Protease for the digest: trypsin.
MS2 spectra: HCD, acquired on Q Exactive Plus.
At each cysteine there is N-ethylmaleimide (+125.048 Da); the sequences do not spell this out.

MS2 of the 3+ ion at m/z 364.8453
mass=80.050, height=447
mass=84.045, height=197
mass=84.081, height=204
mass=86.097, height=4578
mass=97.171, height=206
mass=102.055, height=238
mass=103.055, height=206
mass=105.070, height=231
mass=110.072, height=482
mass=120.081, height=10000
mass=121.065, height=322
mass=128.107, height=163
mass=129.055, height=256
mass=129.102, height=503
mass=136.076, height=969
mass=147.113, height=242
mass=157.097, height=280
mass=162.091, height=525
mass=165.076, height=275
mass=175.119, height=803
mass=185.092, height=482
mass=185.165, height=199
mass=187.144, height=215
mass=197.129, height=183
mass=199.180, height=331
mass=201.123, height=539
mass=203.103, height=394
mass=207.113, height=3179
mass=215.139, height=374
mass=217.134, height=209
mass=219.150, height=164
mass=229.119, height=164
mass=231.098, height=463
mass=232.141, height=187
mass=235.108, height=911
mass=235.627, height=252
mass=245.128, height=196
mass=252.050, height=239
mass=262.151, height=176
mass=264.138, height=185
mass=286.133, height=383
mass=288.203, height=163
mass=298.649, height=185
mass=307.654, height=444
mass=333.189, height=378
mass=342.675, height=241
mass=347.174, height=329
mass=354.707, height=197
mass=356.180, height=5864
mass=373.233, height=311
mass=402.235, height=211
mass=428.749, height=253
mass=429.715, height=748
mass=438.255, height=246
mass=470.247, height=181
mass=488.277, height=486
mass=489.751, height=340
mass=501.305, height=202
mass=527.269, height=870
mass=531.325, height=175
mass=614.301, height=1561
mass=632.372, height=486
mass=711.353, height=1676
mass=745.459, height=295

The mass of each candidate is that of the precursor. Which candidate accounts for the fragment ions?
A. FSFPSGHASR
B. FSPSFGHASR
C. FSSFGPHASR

A, sequence FSFPSGHASR. The number of matched b and y ions is 13 for A, 9 for B and 7 for C.

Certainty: firm
Fragment annotation: 175.119 (y1 +R), 262.151 (y2 +S), 333.189 (y3 +A), 470.247 (y4 +H), 235.627 (y4 2+), 527.269 (y5 +G), 264.138 (y5 2+), 614.301 (y6 +S), 307.654 (y6 2+), 711.353 (y7 +P), 356.180 (y7 2+), 429.715 (y8 2+ +F), 235.108 (b2 +FS), 298.649 (y6-H2O 2+), 347.174 (y7-H2O 2+), 207.113 (a2), 157.097 (internal PS-CO), 185.092 (internal PS), 217.134 (internal FP-CO), 245.128 (internal FP), 110.072 (imm(H)), 120.081 (imm(F))